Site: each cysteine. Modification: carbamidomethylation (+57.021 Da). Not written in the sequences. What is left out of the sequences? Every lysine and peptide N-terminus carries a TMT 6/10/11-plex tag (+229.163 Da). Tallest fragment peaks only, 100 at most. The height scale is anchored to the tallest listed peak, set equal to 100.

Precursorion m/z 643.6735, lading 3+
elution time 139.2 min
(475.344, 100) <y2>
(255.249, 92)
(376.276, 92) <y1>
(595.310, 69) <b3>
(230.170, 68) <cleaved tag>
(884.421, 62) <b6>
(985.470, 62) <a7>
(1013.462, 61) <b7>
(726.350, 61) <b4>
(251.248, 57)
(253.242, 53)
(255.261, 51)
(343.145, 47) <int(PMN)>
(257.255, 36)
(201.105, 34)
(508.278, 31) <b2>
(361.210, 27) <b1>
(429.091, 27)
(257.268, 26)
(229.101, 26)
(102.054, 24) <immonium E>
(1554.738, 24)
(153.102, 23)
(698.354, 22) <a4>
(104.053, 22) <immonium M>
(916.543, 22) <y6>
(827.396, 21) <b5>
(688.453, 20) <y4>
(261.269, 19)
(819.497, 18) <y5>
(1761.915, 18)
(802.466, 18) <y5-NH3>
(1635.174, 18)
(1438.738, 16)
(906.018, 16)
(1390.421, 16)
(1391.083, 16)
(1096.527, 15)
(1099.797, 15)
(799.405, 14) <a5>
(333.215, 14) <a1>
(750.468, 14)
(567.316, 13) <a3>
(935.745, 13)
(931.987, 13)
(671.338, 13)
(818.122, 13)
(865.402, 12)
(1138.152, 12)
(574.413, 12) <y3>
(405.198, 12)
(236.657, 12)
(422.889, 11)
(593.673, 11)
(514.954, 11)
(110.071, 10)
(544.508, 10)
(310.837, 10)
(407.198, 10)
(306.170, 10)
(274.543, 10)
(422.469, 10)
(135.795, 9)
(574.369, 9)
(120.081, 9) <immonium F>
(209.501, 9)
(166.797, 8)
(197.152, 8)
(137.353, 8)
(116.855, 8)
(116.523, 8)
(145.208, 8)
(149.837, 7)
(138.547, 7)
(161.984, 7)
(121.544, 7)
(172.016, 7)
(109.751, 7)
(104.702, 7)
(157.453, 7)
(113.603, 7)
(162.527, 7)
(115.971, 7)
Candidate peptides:
  MFSMTGEPMNVVK (prob. 0.99)
Chemical formula: C79[13C]8H143N17[15N]2O23S3
Explained intensity: 48%
Bonds covered: 12 of 12
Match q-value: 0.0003
Source protein: Microsomal triglyceride transfer protein (A0A3Q2CVG4)
Protein positions: 720-732
Precursor neutral mass: 1927.999 Da

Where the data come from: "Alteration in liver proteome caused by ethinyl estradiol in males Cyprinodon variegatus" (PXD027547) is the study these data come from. Species sampled: Cyprinodon variegatus. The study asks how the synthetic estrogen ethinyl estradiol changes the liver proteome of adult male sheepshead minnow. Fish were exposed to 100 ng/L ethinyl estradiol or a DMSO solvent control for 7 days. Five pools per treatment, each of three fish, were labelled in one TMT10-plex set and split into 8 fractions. The enzyme used for digestion was trypsin. Acquisition was done on LTQ Orbitrap Elite.